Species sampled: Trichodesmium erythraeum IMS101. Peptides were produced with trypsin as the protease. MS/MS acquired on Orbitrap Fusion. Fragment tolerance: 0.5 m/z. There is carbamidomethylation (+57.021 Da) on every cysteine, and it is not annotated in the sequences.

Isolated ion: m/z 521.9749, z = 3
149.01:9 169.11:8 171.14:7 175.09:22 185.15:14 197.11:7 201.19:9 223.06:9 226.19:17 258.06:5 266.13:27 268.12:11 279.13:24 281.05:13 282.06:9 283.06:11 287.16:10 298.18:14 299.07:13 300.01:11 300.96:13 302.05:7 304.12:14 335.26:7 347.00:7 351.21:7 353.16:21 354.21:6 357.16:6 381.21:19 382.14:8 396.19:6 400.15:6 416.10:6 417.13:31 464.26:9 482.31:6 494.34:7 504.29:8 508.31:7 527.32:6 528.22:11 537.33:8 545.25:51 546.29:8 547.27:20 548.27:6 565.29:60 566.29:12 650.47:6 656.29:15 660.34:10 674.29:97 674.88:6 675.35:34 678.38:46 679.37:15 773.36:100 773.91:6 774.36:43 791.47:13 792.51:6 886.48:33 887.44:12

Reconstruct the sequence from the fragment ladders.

The precursor m/z of 521.9749 at charge 3+ translates to a neutral mass of 1562.903 Da.

y-ion series, C-terminus onward, starting at 19.018 (water plus a proton):
y1 175.09: +156.07 = R
y2 304.12: +129.03 = E
y3 417.13: +113.01 = L/I
y4 545.25: +128.12 = K/Q
y5 674.29: +129.04 = E
y6 773.36: +99.07 = V
y7 886.48: +113.12 = L/I
Going from the last y ion to the whole peptide (MH+): 677.43 = a gap (residues unknown)

b fragments, read from the N-terminus, starting with one proton (1.007):
b2 197.11: +196.10 = a gap that fits P + V (order open)
b3 298.18: +101.07 = T
b5 508.31: +210.13 = a gap that fits L/I + P (order open)
b6 565.29: +56.98 = G
b7 678.38: +113.09 = L/I
b8 791.47: +113.09 = L/I

Sequence with mass gaps: <196.10>T<210.13>GLLVE(K/Q)LER. Any L could be I.

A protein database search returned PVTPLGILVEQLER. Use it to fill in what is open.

PV weighs 196.121, for the gap of 196.10.
PL weighs 210.137, for the gap of 210.13.
The whole peptide comes to 1562.903 Da, against 1562.903 measured.

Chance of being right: 99%
Assigned peaks:
| m/z | ion |
|---|---|
| 175.09 | y1+ |
| 304.12 | y2+ |
| 417.13 | y3+ |
| 545.25 | y4+ |
| 674.29 | y5+ |
| 773.36 | y6+ |
| 886.48 | y7+ |
| 197.11 | b2+ |
| 298.18 | b3+ |
| 508.31 | b5+ |
| 565.29 | b6+ |
| 678.38 | b7+ |
| 791.47 | b8+ |
| 396.19 | b8++ |
| 400.15 | y3-NH3+ |
| 527.32 | y4-H2O+ |
| 528.22 | y4-NH3+ |
| 656.29 | y5-H2O+ |
| 547.27 | b6-H2O+ |
| 660.34 | b7-H2O+ |
| 169.11 | a2+ |
| 537.33 | a6+ |
| 546.29 | y4+ iso1 |
| 548.27 | b6-H2O+ iso1 |
| 566.29 | b6+ iso1 |
| 679.37 | b7+ iso1 |
| 792.51 | b8+ iso1 |
| 887.44 | y7+ iso1 |